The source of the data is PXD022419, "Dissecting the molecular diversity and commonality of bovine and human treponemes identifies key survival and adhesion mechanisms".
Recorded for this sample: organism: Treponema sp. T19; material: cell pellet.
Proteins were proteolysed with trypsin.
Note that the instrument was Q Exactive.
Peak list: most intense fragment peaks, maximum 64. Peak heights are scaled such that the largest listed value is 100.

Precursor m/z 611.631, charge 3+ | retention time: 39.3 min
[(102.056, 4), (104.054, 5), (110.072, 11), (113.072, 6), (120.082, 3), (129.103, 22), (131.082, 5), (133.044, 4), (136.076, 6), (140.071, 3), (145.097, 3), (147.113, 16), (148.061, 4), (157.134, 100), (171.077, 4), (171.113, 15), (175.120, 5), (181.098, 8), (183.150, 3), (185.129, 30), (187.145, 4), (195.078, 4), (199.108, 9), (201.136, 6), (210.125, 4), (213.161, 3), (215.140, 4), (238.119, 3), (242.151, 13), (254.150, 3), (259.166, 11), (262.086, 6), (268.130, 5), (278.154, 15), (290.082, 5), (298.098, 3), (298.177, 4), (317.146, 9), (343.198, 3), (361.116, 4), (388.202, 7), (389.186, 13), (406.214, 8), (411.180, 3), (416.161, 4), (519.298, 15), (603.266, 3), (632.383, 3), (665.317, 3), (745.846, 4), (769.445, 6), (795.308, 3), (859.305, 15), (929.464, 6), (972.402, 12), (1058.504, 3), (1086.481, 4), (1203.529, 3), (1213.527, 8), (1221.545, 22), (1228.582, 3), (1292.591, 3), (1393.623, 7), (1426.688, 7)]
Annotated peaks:
157.134: a2
185.129: b2
129.103: y1-18
147.113: y1
278.154: y2
519.298: y4
171.113: internal IG
389.186: y3-17
242.151: b3
110.072: immonium H
199.108: internal TP
181.098: internal TP-18
406.214: y3
388.202: y3-18
1393.623: y11
1426.688: y12-64
929.464: y7
769.445: y6
262.086: internal EC(+57.02)-28
104.054: immonium M
290.082: internal EC(+57.02)
133.044: immonium C(cam)
102.056: immonium E
745.846: y12(2+)
632.383: y5
1292.591: y10
411.180: internal C(+57.02)HI
1228.582: y10-64
1058.504: y8
343.198: b4
298.098: internal C(+57.02)H
Call: AIGTPTSM(+15.99)EC(+57.02)HIIQMK [99%]
Explained intensity: 67%
Backbone bonds with an ion: 13 of 15
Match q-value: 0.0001
Precursor neutral mass: 1831.871 Da
Stretches of unproven order: A1-I2, S7-M8